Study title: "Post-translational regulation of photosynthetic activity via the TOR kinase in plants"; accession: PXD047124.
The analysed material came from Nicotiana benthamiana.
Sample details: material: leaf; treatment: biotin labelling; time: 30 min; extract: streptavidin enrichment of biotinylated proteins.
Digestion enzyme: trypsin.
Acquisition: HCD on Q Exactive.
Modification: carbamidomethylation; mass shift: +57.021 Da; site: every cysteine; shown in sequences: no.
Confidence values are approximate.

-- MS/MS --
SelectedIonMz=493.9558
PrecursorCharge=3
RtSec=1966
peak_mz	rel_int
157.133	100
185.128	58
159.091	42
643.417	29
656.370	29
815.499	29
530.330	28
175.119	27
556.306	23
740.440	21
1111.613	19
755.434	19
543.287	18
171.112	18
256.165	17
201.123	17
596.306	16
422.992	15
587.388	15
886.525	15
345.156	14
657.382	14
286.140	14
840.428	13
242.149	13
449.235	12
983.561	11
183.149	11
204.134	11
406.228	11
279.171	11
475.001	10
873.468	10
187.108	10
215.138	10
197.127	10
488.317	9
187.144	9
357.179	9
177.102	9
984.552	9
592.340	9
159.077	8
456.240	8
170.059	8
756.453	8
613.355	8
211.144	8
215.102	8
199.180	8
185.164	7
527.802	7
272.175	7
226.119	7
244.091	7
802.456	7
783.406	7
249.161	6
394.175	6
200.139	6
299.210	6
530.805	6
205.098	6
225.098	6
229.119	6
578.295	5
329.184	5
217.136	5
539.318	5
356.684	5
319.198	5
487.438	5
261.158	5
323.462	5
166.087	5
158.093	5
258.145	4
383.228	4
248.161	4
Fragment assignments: [(248.161, "y2"), (319.198, "y3"), (406.228, "y4"), (543.287, "y5"), (656.370, "y6"), (755.434, "y7"), (983.561, "y9"), (527.802, "y10 2+"), (1111.613, "y11"), (556.306, "y11 2+"), (185.128, "b2"), (256.165, "b3"), (157.133, "a2"), (242.149, "internal ALG"), (244.091, "internal GAD"), (357.179, "internal LGAD")]
Putative IDs:
- ALALGADLVLHSATK	secure, 99%
Modified residues: none | Chemical formula: C66H114N18O20 | Theoretical neutral mass: 1478.8457 Da | Observed mass: 1478.846 Da